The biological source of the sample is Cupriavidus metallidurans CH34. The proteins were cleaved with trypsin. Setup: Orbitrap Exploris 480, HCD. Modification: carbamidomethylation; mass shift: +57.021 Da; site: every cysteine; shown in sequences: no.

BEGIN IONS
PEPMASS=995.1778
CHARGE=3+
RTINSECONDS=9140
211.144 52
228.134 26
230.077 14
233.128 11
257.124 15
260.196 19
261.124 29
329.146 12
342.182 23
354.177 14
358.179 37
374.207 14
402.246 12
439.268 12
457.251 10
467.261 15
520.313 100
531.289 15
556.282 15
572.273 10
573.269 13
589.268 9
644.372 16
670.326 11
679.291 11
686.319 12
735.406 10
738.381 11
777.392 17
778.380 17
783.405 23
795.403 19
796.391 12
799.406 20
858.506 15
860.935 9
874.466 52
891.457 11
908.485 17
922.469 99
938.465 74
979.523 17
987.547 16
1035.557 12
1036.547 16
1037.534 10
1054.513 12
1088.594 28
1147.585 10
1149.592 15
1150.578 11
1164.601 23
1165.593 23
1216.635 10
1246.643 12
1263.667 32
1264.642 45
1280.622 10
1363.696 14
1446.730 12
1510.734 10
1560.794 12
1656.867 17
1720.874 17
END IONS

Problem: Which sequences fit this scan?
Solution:
1. GAGPALNDVLAGQVPIM(ox)VDNLPSSMPYIK: 0.99

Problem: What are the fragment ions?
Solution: 520.31 y4, 922.47 y8, 211.14 internal PI, 358.18 internal PIM(ox), 1263.67 b14, 261.12 internal PY, 228.13 internal LN, 1164.60 b13, 795.40 b9, 260.20 y2, 777.39 b9-H2O, 1656.87 y15-CH4SO, 1720.87 y15, 908.49 b10, 778.38 b9-NH3, 979.52 b11, 1036.55 b12, 257.12 internal AGQ, 467.26 b6, 1149.59 y10, 1363.70 y12, 374.21 internal PYI, 230.08 internal ND, 354.18 b5, 686.32 internal PIM(ox)VDN, 1446.73 y13-CH4SO, 439.27 a6, 1035.56 y9, 329.15 internal NDV, 1246.64 b14-NH3, 738.38 y6, 891.46 b10-NH3, 233.13 internal PY-CO, 1147.59 b13-NH3, 457.25 internal VPIM(ox), 1510.73 y13, 572.27 internal PIM(ox)VD, 860.94 y15^2+

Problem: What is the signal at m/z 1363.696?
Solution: It is y12 at m/z 1363.696: the last 12 residues (VDNLPSSMPYIK), charge 1+.

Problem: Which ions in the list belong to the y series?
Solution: y2, y4, y6, y8, y9, y10, y12, y13 and y15.

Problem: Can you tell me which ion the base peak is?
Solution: You are looking at y4 at m/z 520.313, which corresponds to the last 4 residues (PYIK), charge 1+.